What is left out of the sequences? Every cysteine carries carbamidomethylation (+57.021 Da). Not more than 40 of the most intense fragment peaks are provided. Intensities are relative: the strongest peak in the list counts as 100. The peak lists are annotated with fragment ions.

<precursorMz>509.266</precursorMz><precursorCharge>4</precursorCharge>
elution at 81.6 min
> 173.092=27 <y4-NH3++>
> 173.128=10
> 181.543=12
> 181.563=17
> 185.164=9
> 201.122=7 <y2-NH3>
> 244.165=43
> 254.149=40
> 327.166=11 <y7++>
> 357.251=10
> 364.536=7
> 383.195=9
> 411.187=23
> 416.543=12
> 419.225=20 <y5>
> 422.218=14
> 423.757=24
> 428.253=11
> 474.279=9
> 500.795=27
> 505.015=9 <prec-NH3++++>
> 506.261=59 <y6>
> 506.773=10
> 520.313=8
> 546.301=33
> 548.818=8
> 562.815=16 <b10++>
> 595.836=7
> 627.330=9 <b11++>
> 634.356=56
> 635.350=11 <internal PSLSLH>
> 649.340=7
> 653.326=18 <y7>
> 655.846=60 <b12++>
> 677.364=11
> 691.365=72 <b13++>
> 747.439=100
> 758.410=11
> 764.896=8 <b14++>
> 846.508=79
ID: RYPSLSLHGIEGAFSGSGAK (90%)
Modified residues: none
Monoisotopic mass: 2033.0330 Da
Share of listed intensity explained: 35%
Protein: Cytosolic non-specific dipeptidase (Cndp2, Q9D1A2)
Peptide ends: one end was not made by the enzyme

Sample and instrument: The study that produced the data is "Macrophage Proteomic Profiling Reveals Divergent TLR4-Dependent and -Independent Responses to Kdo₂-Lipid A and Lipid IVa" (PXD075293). The sample analysed here came from Mus musculus. Sample conditions: strain: immortalized bone-marrow-derived macrophages (iBMDM); material: cells; genotype: wild type; treatment: Pam3CSK4 priming then transfected Kdo2-lipid A (double stimulation); time: 6 h priming then 24 h transfection. The peptides come from proteins digested with trypsin. Spectra were acquired by HCD fragmentation; the instrument was LTQ Orbitrap Elite.